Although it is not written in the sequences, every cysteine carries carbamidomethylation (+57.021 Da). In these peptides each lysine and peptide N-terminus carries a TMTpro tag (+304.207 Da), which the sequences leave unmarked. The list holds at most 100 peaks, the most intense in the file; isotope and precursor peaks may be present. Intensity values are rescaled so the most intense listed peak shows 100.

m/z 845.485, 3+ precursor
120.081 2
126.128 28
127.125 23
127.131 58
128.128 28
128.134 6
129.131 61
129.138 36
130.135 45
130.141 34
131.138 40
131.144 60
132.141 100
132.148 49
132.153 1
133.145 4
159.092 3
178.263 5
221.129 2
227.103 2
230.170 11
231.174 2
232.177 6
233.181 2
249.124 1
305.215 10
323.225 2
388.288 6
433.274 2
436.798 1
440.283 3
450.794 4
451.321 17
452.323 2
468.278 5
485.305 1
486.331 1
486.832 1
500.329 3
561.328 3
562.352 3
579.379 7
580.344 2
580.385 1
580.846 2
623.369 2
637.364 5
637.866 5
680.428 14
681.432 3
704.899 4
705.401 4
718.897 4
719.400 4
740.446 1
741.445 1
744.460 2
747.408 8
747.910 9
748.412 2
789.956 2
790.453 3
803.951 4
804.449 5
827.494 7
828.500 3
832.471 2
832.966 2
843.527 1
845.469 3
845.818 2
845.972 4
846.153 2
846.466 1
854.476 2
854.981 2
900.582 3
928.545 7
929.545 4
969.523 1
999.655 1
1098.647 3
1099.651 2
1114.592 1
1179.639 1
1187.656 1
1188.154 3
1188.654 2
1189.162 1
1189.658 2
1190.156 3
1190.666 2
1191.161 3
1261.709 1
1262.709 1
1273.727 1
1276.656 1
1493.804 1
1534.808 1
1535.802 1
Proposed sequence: YKVCNYGLTFTQK [99%]
Modifications: only the fixed ones; Bonds covered: 12 of 12; Source protein: Non-selective voltage-gated ion channel VDAC3 (Vdac3, Q60931); Location: 62-74; Neutral mass: 2533.433 Da
Fragment assignments: [(451.321, "y1+"), (579.379, "y2+"), (680.428, "y3+"), (827.494, "y4+"), (928.545, "y5+"), (1098.647, "y7+"), (1261.709, "y8+"), (468.278, "b1+"), (900.582, "b2+"), (450.794, "b2++"), (999.655, "b3+"), (500.329, "b3++"), (580.344, "b4++"), (1273.727, "b5+"), (637.364, "b5++"), (718.897, "b6++"), (1493.804, "b7+"), (747.408, "b7++"), (803.951, "b8++"), (854.476, "b9++"), (562.352, "y2-NH3+"), (969.523, "b11-H2O++"), (440.283, "a1+"), (221.129, "internal-TF-CO"), (249.124, "internal-TF"), (120.081, "immonium F"), (305.215, "cleaved tag"), (126.128, "reporter"), (127.125, "reporter"), (127.131, "reporter"), (128.128, "reporter"), (128.134, "reporter"), (129.131, "reporter"), (129.138, "reporter"), (130.135, "reporter"), (130.141, "reporter"), (131.138, "reporter"), (131.144, "reporter"), (132.141, "reporter"), (132.148, "reporter"), (132.153, "reporter"), (133.145, "reporter"), (452.323, "y1+ 13C"), (580.385, "y2+ 13C"), (580.846, "b4++ 13C"), (637.866, "b5++ 13C"), (681.432, "y3+ 13C"), (719.400, "b6++ 13C"), (747.910, "b7++ 13C"), (748.412, "b7++ 13C2"), (804.449, "b8++ 13C"), (828.500, "y4+ 13C"), (854.981, "b9++ 13C"), (929.545, "y5+ 13C"), (1099.651, "y7+ 13C"), (1262.709, "y8+ 13C")]

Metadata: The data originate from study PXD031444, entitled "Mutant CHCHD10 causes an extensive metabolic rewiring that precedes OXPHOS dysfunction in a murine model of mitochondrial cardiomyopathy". Source species: Mus musculus. The sample: material: heart. The protease used was trypsin. Mass spectrometer: Orbitrap Fusion Lumos. Fragmentation method: HCD.